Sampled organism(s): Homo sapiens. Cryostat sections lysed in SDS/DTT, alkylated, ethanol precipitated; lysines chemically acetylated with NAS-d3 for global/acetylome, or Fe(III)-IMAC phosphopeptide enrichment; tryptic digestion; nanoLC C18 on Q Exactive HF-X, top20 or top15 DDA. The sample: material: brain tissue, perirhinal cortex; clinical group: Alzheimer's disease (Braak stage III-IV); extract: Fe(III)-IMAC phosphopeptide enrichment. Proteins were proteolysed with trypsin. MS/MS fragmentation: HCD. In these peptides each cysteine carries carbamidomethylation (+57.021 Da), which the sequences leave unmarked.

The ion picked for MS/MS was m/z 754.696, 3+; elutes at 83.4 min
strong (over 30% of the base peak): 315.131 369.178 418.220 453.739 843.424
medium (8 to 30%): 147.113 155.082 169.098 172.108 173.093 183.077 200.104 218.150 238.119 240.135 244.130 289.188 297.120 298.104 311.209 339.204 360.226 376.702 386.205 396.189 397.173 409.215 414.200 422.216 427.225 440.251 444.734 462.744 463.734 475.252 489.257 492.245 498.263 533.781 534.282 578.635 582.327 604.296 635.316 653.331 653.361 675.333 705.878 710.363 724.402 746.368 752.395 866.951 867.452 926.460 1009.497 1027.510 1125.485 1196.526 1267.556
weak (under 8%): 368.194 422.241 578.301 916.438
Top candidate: QADVPAAVTAAAATT[+79.9663]PAAEDAAAK
Match confidence: 98%
Close rivals: -
Calculated mass: 2261.0577 Da
Matched intensity: 59%
Bond coverage: 17 of 23
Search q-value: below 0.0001
From protein: Neuromodulin (GAP43, P17677)
Fragment assignments: 147.113 (y1), 155.082 (internal TA-18), 169.098 (internal PA), 172.108 (a2), 173.093 (internal TA), 183.077 (b2-17), 200.104 (b2), 218.150 (y2), 240.135 (internal PAA), 244.130 (internal TAA), 289.188 (y3), 297.120 (b3-18), 298.104 (b3-17), 315.131 (b3), 339.204 (internal VPAA), 360.226 (y4), 369.178 (internal PAAE), 386.205 (a4), 396.189 (b4-18), 397.173 (b4-17), 414.200 (b4), 422.216 (y9^2), 440.251 (internal PAAVT), 463.734 (y10-98^2), 475.252 (y5), 604.296 (y6), 635.316 (b7-18), 653.331 (b7), 675.333 (y7), 724.402 (a8), 746.368 (y8), 752.395 (b8), 843.424 (y9), 916.438 (y20-17^2), 926.460 (y10-98), 1027.510 (y11-98), 1125.485 (y11), 1196.526 (y12), 1267.556 (y13)